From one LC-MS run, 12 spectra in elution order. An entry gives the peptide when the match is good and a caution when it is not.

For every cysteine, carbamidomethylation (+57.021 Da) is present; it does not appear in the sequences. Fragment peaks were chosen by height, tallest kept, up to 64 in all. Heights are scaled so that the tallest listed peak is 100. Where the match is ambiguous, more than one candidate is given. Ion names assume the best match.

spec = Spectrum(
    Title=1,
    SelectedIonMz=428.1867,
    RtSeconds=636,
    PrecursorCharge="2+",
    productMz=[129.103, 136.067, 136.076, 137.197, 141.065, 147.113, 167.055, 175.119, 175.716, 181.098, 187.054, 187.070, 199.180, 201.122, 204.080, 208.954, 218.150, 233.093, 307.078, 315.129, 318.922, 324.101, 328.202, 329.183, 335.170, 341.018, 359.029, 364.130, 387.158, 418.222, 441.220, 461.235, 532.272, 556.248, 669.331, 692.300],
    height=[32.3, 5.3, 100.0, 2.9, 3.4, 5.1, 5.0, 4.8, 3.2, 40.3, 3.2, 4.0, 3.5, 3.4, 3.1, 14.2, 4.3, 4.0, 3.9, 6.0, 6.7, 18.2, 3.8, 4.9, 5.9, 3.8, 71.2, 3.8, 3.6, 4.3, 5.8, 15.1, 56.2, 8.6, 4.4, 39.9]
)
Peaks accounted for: y1-H2O 129.103 | immonium Y 136.076 | y1 147.113 | int. AD 187.070 | y2-NH3 201.122 | y2 218.150 | int. ADQ 315.129 | b2 324.101 | y3-NH3 329.183 | y4 461.235 | y5 532.272 | y6 692.300
First choice: YCADQAK [95%]
Modifications: only the fixed ones
Formula: C35H54N10O13S
Share of listed intensity explained: 57%
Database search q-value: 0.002
Source protein: Calcium-binding protein G (cbpG, Q54QT8)

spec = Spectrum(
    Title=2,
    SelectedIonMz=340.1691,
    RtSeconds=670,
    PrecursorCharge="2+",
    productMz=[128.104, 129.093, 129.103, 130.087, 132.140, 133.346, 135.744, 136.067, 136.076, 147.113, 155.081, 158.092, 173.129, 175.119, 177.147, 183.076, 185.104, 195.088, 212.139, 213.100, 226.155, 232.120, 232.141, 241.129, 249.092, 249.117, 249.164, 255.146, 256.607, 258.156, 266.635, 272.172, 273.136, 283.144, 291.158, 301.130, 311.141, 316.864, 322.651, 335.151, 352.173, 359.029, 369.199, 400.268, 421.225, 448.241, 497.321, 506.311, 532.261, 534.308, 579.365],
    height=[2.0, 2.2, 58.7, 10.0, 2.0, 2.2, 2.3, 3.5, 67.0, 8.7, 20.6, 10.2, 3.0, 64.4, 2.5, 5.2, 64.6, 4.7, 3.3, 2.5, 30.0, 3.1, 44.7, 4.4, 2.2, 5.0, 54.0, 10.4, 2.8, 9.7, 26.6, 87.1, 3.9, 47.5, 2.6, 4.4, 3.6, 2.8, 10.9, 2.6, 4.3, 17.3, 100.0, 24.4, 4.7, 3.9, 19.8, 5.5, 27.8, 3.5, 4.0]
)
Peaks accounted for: no ion series assigned
First choice: unassigned

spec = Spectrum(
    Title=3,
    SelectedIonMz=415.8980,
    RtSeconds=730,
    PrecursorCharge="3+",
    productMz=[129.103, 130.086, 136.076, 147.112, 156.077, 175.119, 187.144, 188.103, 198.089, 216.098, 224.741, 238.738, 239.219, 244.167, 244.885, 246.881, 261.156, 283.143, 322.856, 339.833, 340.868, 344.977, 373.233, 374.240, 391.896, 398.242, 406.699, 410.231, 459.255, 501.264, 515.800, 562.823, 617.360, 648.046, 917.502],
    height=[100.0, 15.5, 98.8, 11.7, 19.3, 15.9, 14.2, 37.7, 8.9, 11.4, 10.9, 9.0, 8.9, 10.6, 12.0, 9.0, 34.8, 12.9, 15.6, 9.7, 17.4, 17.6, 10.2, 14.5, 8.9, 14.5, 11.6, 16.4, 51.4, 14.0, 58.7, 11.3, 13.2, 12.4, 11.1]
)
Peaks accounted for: y1-H2O 129.103 | y1-NH3 130.086 | y1 147.112 | a2 188.103 | b2-H2O 198.089 | b2 216.098 | y3 261.156 | y7 2+ 373.233 | y4 374.240 | y9 2+ 459.255 | y10 2+ 515.800 | y6 617.360 | y9 917.502
First choice: NTIGDKDKIGGK [99%]
Modifications: none
Formula: C52H92N16O19
Share of listed intensity explained: 51%
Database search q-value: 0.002
Source protein: Luminal-binding protein 2 (bip2, Q8T869)

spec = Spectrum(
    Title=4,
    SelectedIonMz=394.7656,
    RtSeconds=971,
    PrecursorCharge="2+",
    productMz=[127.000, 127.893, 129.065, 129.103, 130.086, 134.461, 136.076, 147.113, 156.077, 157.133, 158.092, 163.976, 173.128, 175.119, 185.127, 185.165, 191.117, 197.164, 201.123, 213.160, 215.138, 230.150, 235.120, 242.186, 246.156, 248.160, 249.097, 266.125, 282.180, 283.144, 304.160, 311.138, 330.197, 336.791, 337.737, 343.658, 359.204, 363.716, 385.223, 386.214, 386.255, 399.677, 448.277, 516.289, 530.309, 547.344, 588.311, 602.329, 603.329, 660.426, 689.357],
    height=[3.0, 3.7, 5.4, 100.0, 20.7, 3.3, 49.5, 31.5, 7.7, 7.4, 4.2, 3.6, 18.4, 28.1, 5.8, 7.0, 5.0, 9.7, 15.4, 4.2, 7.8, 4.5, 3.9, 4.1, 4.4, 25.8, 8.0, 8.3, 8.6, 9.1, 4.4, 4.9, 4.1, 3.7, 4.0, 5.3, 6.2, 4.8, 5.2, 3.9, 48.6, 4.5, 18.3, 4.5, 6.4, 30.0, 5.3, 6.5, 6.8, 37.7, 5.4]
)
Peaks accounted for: y1-H2O 129.103 | y1-NH3 130.086 | y1 147.113 | y2-H2O 230.150 | b2 242.186 | y2 248.160 | parent-NH3 2+ 386.255 | y4 448.277 | y5 547.344 | y6 660.426
First choice: KLVSITK [85%]
Modifications: none
Formula: C36H69N9O10
Share of listed intensity explained: 50%
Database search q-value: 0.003
Source protein: Heat shock cognate 90 kDa protein (hspD, P54651)

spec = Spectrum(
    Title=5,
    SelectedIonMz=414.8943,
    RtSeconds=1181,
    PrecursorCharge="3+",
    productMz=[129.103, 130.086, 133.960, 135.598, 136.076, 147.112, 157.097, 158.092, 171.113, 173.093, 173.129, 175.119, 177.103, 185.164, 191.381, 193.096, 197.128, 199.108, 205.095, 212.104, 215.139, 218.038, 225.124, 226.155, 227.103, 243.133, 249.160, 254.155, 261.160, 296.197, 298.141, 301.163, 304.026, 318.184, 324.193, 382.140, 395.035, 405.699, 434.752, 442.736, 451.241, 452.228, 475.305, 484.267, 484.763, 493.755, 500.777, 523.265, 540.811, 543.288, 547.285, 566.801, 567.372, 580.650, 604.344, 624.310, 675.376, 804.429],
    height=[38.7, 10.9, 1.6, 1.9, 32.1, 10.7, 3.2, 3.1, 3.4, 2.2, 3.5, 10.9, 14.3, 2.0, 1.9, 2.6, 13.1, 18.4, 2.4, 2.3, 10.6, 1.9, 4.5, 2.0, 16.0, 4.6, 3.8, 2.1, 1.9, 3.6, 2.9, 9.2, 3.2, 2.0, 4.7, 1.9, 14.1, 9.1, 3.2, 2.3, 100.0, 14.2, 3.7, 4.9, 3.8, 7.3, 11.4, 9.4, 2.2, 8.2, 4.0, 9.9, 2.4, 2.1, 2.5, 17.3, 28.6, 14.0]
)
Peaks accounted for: y1-H2O 129.103 | y1-NH3 130.086 | y1 147.112 | a2 215.139 | b2-H2O 225.124 | b2 243.133 | int. PEA 298.141 | y8 3+ 301.163 | b3-H2O 324.193 | y8 2+ 451.241 | y4 475.305 | y9 2+ 500.777 | y5 604.344 | y6 675.376 | y7 804.429
First choice: ELVPEAETARK [98%]
Modifications: none
Formula: C53H91N15O19
Share of listed intensity explained: 49%
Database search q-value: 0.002
Source protein: 26S proteasome non-ATPase regulatory subunit 1 (psmD1, Q54JM5)

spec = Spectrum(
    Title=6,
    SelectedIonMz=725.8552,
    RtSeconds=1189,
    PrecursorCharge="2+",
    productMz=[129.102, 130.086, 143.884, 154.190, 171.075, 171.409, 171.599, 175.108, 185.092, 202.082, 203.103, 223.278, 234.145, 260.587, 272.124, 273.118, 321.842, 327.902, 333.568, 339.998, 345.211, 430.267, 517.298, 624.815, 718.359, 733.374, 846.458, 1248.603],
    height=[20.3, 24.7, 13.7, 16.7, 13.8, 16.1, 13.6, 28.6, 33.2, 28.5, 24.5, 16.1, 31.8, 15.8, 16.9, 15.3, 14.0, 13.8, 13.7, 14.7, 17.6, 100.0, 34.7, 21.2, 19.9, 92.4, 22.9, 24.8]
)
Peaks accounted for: y1-H2O 129.102 | y1-NH3 130.086 | a2 175.108 | b2-H2O 185.092 | int. SN 202.082 | b2 203.103 | y2 234.145 | b3-H2O 272.124 | y4 430.267 | y5 517.298 | y7 733.374 | y8 846.458 | y12 1248.603
First choice: TTSSNNITDSPVSK [90%]
Modifications: none
Formula: C58H99N17O26
Share of listed intensity explained: 67%
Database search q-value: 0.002
Source protein: Uncharacterized protein (DDB_G0273377, Q557C5)

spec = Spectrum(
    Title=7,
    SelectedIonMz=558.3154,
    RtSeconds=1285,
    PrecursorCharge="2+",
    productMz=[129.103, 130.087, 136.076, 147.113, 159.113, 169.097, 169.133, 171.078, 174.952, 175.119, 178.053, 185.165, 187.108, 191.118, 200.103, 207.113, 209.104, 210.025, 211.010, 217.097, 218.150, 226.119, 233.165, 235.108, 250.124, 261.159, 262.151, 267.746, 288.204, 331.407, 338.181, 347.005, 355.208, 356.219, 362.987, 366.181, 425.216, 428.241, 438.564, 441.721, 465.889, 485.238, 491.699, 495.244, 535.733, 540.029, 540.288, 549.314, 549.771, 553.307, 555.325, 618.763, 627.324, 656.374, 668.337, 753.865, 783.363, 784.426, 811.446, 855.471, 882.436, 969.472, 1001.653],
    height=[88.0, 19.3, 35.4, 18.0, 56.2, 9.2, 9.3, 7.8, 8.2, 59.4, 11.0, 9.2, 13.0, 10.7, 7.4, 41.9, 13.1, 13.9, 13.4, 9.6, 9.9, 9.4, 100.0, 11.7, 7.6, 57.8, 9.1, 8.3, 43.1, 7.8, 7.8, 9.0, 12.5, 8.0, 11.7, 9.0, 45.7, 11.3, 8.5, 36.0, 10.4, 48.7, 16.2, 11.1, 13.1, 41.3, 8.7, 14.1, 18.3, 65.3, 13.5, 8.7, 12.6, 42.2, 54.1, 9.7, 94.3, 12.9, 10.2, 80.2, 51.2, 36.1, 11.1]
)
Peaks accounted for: y1-H2O 129.103 | y1-NH3 130.087 | y1 147.113 | y2 218.150 | a2 233.165 | b2 261.159 | y3-NH3 338.181 | y3 355.208 | y8 2+ 428.241 | parent-H2O 2+ 549.314 | y5 555.325 | y6 656.374 | y7 784.426 | y8 855.471
First choice: LFAQTSIHAK [95%]
Modifications: none
Formula: C51H82N14O14
Share of listed intensity explained: 31%
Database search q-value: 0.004
Source protein: Large ribosomal subunit protein eL20 (rpl18a, Q54MK8)

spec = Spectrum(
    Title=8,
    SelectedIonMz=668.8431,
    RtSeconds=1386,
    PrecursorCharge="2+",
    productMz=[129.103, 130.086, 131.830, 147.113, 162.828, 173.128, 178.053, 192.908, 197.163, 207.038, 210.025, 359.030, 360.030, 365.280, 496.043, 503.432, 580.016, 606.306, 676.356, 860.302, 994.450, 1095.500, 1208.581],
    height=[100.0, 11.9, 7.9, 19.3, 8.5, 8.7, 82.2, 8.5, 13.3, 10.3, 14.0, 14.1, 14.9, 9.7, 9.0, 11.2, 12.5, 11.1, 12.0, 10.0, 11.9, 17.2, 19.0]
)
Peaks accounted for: y1-H2O 129.103 | y1-NH3 130.086 | y1 147.113 | y6 606.306 | y9 994.450 | y10 1095.500 | y11 1208.581
First choice: KITDCLSGDTVK [90%]
Modifications: only the fixed ones
Formula: C55H97N15O21S
Share of listed intensity explained: 44%
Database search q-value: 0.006
Source protein: Succinate dehydrogenase [ubiquinone] iron-sulfur subunit, mitochondrial (sdhB, Q55CC2)

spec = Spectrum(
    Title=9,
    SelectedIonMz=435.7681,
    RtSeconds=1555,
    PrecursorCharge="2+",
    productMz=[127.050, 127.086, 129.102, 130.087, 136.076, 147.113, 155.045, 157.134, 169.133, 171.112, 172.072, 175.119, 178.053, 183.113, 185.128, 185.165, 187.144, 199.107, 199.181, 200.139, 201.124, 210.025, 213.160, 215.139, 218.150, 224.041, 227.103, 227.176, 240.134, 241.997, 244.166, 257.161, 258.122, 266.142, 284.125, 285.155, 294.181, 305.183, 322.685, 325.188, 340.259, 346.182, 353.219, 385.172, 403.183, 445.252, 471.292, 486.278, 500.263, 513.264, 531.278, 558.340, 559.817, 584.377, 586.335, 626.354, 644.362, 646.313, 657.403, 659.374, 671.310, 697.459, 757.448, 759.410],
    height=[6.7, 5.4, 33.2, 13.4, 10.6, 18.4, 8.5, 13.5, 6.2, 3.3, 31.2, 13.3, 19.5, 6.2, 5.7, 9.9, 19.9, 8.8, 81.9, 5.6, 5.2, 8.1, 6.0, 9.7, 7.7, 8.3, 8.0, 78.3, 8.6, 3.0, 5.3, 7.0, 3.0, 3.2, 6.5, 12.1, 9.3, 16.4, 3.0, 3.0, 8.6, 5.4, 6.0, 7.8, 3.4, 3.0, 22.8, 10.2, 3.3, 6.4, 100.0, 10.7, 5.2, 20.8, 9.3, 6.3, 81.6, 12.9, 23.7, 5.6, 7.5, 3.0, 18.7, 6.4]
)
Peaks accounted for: y1-H2O 129.102 | y1-NH3 130.087 | y1 147.113 | int. PE-CO 199.107 | a2 199.181 | int. PE 227.103 | b2 227.176 | y5 2+ 266.142 | int. PEG 284.125 | y3 305.183 | y6 2+ 322.685 | b3 340.259 | int. PEGT 385.172 | y5-H2O 513.264 | y5 531.278 | y6-H2O 626.354 | y6 644.362 | y7 757.448
First choice: ILIPEGTK [80%]
Likely also present: GNILGPVAK/2 at m/z 434.77, with b2 172.072 | y2 218.150 | b3 285.155 | y5 471.292 | y6 584.377 | y7 697.459

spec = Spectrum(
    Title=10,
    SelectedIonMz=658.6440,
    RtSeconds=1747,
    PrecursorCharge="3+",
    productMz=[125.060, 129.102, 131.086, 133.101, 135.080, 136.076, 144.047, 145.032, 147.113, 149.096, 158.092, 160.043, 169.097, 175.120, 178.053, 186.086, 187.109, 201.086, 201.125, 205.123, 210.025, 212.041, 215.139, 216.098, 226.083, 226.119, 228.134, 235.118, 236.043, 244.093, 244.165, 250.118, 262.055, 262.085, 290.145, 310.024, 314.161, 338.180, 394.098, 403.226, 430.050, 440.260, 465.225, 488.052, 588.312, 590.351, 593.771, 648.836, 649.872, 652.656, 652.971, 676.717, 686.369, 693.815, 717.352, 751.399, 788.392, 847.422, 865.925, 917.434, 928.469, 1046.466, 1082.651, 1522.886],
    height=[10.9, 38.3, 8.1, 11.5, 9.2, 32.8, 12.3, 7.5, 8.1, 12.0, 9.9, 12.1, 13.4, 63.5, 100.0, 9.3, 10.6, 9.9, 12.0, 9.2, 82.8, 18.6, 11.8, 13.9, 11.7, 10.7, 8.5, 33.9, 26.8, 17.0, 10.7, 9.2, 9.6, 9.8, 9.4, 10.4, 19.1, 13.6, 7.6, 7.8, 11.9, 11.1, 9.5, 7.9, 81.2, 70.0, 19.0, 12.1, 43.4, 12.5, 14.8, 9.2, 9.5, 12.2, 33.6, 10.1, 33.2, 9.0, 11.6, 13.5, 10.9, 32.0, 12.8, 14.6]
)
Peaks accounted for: y1-NH3 158.092 | y1 175.120 | a2 216.098 | b2-H2O 226.083 | b2 244.093 | y2 290.145 | y3 403.226 | y5 588.312 | b10 2+ 593.771 | parent-NH3 3+ 652.971 | b12 2+ 693.815 | y6 717.352 | y7 788.392 | y15 2+ 865.925 | y8 917.434 | y9 1046.466
First choice: NEELRNTAEEAEGQLDR [99%]
Modifications: none
Formula: C78H128N26O34
Share of listed intensity explained: 31%
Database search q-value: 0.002
Source protein: Myosin-2 heavy chain (mhcA, P08799)

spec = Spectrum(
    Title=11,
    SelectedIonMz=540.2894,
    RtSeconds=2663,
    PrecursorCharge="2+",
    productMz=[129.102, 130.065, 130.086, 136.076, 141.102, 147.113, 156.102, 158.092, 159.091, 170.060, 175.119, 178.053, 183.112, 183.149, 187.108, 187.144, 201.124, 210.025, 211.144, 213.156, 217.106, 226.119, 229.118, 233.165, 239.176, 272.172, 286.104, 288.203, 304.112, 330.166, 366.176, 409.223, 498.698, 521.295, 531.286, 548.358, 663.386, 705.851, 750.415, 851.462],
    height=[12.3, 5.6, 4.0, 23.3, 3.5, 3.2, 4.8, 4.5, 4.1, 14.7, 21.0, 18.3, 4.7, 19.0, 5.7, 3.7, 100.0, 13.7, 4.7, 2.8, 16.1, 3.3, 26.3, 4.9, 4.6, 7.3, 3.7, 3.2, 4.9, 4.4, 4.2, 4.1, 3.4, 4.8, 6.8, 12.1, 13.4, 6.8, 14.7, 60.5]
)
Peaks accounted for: y1-NH3 158.092 | y1 175.119 | a2 201.124 | b2 229.118 | int. TSD-H2O 286.104 | y2 288.203 | int. TSD 304.112 | b3 330.166 | parent-H2O 2+ 531.286 | y4 548.358 | y5 663.386 | y6 750.415 | y7 851.462
First choice: DITSDIFLR [95%]
Modifications: none
Formula: C48H78N12O16
Share of listed intensity explained: 57%
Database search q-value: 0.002
Source protein: RCR-type E3 ubiquitin transferase (DDB_G0284853, Q54P29)

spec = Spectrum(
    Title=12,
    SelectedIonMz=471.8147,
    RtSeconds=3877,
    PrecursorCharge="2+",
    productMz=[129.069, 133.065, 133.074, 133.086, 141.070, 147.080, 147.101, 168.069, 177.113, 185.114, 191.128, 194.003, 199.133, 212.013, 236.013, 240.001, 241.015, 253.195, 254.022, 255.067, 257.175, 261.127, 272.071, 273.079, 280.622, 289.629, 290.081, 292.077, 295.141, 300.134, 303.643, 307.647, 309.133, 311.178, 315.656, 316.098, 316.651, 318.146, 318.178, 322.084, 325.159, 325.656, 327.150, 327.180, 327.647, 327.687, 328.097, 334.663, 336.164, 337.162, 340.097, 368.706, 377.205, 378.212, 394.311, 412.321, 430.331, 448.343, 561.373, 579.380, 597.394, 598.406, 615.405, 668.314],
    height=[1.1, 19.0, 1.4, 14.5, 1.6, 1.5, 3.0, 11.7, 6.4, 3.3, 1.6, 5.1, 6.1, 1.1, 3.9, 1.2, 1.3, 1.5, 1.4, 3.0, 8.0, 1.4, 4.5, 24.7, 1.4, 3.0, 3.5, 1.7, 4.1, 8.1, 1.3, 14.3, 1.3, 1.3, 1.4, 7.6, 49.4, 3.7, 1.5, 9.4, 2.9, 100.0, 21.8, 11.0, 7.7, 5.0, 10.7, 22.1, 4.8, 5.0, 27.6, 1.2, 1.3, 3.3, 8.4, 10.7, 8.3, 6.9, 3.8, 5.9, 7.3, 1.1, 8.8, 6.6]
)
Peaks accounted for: no ion series assigned
First choice: no peptide assigned

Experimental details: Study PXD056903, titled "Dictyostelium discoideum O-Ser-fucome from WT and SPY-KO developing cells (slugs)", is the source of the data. Organism(s): Dictyostelium discoideum. Anti-FOS antibody bead immunoprecipitation from CHAPS lysate, elution with methylfucoside in urea, reduction, alkylation, LysC/trypsin digestion, C18 cleanup; nanoLC 75 min gradient, Q Exactive Plus, stepped HCD, top 20. Sample details: strain: AX3; genotype: wild type; treatment: immunoprecipitation with anti-O-Ser-fucose antibody; extract: anti-FOS immunoprecipitate. The proteins had been digested by trypsin. Setup: Q Exactive Plus, HCD.